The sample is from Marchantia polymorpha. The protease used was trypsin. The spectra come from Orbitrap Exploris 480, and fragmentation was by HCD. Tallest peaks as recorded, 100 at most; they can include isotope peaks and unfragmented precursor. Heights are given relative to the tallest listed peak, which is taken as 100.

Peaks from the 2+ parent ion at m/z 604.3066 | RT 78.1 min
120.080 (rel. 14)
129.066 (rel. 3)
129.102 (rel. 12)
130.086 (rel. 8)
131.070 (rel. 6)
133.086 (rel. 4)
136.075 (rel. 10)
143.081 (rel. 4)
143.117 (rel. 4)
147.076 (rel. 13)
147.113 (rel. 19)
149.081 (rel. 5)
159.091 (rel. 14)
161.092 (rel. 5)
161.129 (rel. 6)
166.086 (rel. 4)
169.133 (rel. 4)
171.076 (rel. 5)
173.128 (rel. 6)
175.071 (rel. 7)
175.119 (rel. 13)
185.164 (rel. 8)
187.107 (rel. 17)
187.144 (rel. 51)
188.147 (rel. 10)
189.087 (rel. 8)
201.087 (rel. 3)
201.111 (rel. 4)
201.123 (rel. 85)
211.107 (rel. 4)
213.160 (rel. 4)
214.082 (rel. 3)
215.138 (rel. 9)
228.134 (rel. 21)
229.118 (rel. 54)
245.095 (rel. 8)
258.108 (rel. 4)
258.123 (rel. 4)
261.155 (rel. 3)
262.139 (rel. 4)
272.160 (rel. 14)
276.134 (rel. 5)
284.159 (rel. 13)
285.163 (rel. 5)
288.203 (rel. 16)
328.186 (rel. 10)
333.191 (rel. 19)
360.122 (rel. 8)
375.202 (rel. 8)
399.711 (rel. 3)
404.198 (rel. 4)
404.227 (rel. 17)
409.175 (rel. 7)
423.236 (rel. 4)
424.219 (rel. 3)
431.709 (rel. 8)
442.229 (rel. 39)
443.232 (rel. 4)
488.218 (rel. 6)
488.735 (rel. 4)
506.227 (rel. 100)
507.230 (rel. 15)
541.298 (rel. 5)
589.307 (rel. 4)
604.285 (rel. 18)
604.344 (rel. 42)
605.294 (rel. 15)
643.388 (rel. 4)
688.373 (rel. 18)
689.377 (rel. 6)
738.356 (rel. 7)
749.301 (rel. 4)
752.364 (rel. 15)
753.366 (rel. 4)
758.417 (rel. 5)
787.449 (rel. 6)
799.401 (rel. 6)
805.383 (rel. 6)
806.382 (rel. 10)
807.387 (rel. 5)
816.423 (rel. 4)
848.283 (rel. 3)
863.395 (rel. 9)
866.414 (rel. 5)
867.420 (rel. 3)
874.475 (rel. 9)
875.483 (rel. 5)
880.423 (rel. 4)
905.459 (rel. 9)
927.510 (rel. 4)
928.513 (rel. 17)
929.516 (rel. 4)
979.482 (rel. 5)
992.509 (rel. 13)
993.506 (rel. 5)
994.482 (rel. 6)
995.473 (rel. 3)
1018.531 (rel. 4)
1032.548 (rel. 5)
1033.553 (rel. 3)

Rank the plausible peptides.
DIVQFVPM(+15.99)DK, probability 99%

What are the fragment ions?
y4 (506.227), a2 (201.123), b2 (229.118), y4-CH4SO (442.229), y1 (147.113), y4 M+1 (507.230), y6 (752.364), immonium F (120.080), y1-H2O (129.102), b3 (328.186), y7-NH3 (863.395), int(PM(+15.99)D) (360.122), int(VQF) (375.202), y1-NH3 (130.086), y7-H2O^2 (431.709), y3 (409.175), y4-H2O (488.218), y8 (979.482), y5-CH4SO (541.298), y7-CH4SO (816.423), y7 (880.423), y2 (262.139), b2-H2O (211.107), y6 M+1 (753.366), y4-CH4SO M+1 (443.232)

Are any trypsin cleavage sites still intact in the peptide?
No, none.

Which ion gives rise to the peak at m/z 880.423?
m/z 880.423 corresponds to y7, i.e. the last 7 residues (QFVPMDK), charge 1+.

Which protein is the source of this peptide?
C2 domain-containing protein (AXG93_4332s1260, A0A176W2E8), residues 537 to 546.

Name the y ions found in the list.
y1, y2, y3, y4, y6, y7 and y8.